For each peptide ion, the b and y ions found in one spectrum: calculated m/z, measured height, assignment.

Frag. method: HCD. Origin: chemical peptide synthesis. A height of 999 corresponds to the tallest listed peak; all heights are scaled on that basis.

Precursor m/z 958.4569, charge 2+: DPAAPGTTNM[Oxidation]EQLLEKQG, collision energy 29
204.098	70	y2
213.087	216	b2
284.124	999	b3
332.193	175	y3
355.161	550	b4
452.214	23	b5
461.235	93	y4
509.235	9	b6
574.320	72	y5
610.283	18	b7
687.404	37	y6
711.331	10	b8
781.380	581	y14++
815.462	19	y7
816.898	106	y15++
900.943	18	y17++
920.941	7	b17++
944.505	17	y8
1091.540	19	y9
1205.583	23	y10
1229.510	14	b12
1306.631	26	y11
1407.678	12	y12
1464.700	13	y13
1561.753	69	y14

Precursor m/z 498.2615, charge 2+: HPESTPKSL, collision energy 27
110.071	480	imm H
132.102	60	y1
219.134	504	y2
235.119	377	b2
325.151	21	b6++
347.229	38	y3
389.198	202	b7++
429.732	999	y8++
432.714	569	b8++
444.282	239	y4
451.194	20	b4
545.329	19	y5
552.241	584	b5
632.361	95	y6
649.294	45	b6
761.404	199	y7
777.389	330	b7
858.457	555	y8
864.421	13	b8

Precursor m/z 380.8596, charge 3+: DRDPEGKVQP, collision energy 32
116.071	730	y1
194.085	29	b3++
244.129	31	y2
272.135	305	b2
387.162	999	b3
449.225	31	b8++
484.215	275	b4
528.314	113	y5
613.258	78	b5
670.279	141	b6
798.374	55	b7

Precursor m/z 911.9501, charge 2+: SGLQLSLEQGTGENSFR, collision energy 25
145.061	9	b2
175.119	97	y1
258.145	240	b3
322.187	75	y2
386.203	509	b4
409.219	110	y3
499.287	438	b5
523.262	188	y4
586.320	219	b6
619.294	6	y11++
652.305	70	y5
662.810	12	y12++
699.404	127	b7
709.326	350	y6
719.352	40	y13++
783.381	150	y14++
810.374	170	y7
828.446	190	b8
839.923	47	y15++
867.396	790	y8
956.505	137	b9
995.454	596	y9
1013.526	62	b10
1114.574	52	b11
1124.497	800	y10
1171.595	16	b12
1237.581	444	y11
1300.638	32	b13
1324.613	999	y12
1414.681	16	b14
1437.697	371	y13
1501.713	11	b15
1565.755	27	y14
1648.781	8	b16

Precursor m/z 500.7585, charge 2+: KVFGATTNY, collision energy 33
182.081	999	y1
228.171	130	b2
296.124	300	y2
375.239	252	b3
397.172	52	y3
432.261	105	b4
498.219	40	y4
503.298	534	b5
604.345	385	b6
705.393	324	b7
819.436	435	b8

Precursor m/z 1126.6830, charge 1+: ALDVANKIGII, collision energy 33
185.128	133	b2
300.155	999	b3
399.224	536	b4
470.261	423	b5
543.386	292	y5
584.304	205	b6
657.429	104	y6
712.399	208	b7
728.466	76	y7
825.483	663	b8
882.504	409	b9
995.588	127	b10

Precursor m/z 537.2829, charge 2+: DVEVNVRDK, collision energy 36
147.113	59	y1
215.103	555	b2
262.140	30	y2
344.145	275	b3
365.714	51	y6++
418.241	113	y3
430.235	93	y7++
443.214	14	b4
479.769	48	y8++
517.309	137	y4
631.352	680	y5
730.421	687	y6
812.426	26	b7
859.463	999	y7
927.453	28	b8

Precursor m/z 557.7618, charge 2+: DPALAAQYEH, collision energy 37
156.077	719	y1
213.087	570	b2
284.124	999	b3
285.119	272	y2
397.208	113	b4
448.183	266	y3
468.245	74	b5
500.248	15	y9++
539.282	19	b6
576.241	49	y4
647.278	184	y5
718.315	244	y6
831.400	96	y7
902.437	58	y8

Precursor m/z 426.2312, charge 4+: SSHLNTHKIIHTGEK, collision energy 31
147.113	504	y1
167.092	32	y3++
175.071	294	b2
217.616	78	y4++
276.155	96	y2
286.145	154	y5++
312.130	326	b3
333.177	470	y3
342.687	61	y6++
354.873	118	y9+++
388.556	76	y10+++
399.229	213	y7++
423.567	166	b11+++
425.214	86	b4
426.570	115	y11+++
434.225	999	y4
453.233	138	b8++
457.249	68	b12+++
463.277	260	y8++
464.265	256	y12+++
476.257	103	b13+++
509.775	98	b9++
509.951	505	y13+++
519.271	252	b14+++
531.806	202	y9++
538.962	97	y14+++
539.257	153	b5
566.317	76	b10++
571.283	333	y5
634.847	61	b11++
639.352	169	y11++
640.305	87	b6
684.367	316	y6
685.370	113	b12++
695.894	114	y12++
777.364	23	b7
797.452	303	y7
925.547	85	y8

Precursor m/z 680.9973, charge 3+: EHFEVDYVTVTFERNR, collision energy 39
175.119	693	y1
267.109	999	b2
289.162	160	y2
414.177	291	b3
445.263	95	y3
511.773	95	y8++
561.307	169	y9++
642.838	867	y10++
700.352	238	y11++
721.374	93	y5
749.886	369	y12++
814.407	317	y13++
822.422	206	y6
887.942	364	y14++
1022.538	201	y8
1121.606	81	y9

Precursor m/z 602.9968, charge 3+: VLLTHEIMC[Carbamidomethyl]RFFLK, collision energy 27
147.113	198	y1
213.160	382	b2
260.197	74	y2
501.257	52	y7++
622.320	67	y9++
690.849	248	y10++
741.373	481	y11++
774.397	147	b12++
797.915	999	y12++
830.939	74	b13++
854.457	241	y13++